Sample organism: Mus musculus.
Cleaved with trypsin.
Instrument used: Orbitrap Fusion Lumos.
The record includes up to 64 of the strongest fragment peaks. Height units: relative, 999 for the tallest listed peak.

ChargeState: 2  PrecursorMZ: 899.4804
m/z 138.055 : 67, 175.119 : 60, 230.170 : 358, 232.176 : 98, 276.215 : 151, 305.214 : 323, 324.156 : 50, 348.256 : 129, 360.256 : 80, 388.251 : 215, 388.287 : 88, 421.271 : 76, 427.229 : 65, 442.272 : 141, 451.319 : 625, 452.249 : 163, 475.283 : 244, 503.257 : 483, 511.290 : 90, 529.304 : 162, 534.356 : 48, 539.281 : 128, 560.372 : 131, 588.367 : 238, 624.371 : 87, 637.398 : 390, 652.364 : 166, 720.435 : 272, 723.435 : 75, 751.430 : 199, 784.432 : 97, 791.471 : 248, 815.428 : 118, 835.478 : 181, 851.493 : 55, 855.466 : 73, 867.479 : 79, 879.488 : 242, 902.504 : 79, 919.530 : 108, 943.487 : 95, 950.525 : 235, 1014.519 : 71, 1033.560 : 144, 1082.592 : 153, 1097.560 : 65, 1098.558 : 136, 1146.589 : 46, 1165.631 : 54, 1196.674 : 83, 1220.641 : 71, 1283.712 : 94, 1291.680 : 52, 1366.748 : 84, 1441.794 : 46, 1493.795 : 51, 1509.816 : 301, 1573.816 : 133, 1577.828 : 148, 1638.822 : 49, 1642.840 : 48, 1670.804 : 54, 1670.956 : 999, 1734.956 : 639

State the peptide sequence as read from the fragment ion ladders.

Precursor record: m/z 899.4804 | charge 2+ | neutral mass 1796.946 Da.

Series: y; read from: C-terminus; start: water plus a proton (19.018):
y1 451.319: +432.301 = K(+304.21)
y2 637.398: +186.079 = W
y3 784.432: +147.034 = M(+15.99)
y4 855.466: +71.034 = A
y6 1146.589: +291.123 = a gap that fits Q + Y (order open)
Step from the last y ion to MH+: 651.36 = a gap (residues unknown)

Start at 1.007 (a proton) and follow the b series from the N-terminus:
b1 452.249: +451.242 = M(+15.99) with the terminal +304.21
b2 539.281: +87.032 = S
b3 652.364: +113.083 = L/I
b4 815.428: +163.064 = Y
b5 943.487: +128.059 = Q
b6 1014.519: +71.032 = A
Difference between MH+ less water and the last b ion: 765.42 = a gap (residues unknown)

The peptide that matches is [TMTpro]-M[Oxidation]SIYQAM[Oxidation]WK[TMTpro], with a calculated mass of 1796.945 Da. Telling L from I takes more than these masses.

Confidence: 99%
Peak identities:
| m/z | ion |
|---|---|
| 451.319 | y1 |
| 637.398 | y2 |
| 784.432 | y3 |
| 855.466 | y4 |
| 1146.589 | y6 |
| 452.249 | b1 |
| 539.281 | b2 |
| 652.364 | b3 |
| 815.428 | b4 |
| 943.487 | b5 |
| 1014.519 | b6 |
| 720.435 | y3-CH4SO |
| 791.471 | y4-CH4SO |
| 919.530 | y5-CH4SO |
| 1082.592 | y6-CH4SO |
| 475.283 | b2-CH4SO |
| 588.367 | b3-CH4SO |
| 751.430 | b4-CH4SO |
| 879.488 | b5-CH4SO |
| 950.525 | b6-CH4SO |
| 1097.560 | b7-CH4SO |
| 511.290 | a2 |
| 624.371 | a3 |
| 867.479 | precursor-CH4SO²⁺ |
| 305.214 | tag ion |